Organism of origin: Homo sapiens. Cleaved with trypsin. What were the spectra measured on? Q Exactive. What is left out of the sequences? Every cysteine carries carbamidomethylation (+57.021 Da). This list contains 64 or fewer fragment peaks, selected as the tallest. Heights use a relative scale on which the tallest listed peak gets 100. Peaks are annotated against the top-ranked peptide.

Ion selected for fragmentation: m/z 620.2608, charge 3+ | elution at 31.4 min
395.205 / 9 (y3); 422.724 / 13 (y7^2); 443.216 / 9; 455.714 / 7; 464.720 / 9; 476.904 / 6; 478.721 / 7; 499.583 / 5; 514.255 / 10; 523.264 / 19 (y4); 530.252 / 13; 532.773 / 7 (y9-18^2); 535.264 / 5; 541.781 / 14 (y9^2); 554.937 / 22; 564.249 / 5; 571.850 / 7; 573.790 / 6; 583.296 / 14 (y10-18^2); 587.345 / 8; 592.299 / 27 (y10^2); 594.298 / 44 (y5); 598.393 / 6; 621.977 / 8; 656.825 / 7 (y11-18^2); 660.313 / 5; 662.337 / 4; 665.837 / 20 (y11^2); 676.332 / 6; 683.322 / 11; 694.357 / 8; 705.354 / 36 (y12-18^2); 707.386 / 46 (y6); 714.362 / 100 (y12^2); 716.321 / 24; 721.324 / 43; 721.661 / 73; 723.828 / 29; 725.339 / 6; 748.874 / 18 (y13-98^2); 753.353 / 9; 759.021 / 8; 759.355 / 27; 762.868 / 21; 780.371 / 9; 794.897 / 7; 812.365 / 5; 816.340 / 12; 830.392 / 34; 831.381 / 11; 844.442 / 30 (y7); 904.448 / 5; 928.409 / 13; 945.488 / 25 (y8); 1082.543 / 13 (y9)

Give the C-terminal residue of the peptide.
That is arginine (R).

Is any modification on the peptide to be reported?
Yes, specifically phosphorylation on S1 and phosphorylation on S3.

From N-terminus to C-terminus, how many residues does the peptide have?
A total of 15 residues.

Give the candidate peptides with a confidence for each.
S(ph)PS(ph)PFTHTHLAQGYR, 0.98

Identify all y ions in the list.
y3, y4, y5, y6, y7, y8, y9, y10, y11 and y12.

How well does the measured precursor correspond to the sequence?
The deviation from the calculated m/z of 620.2606 is +0.3 ppm.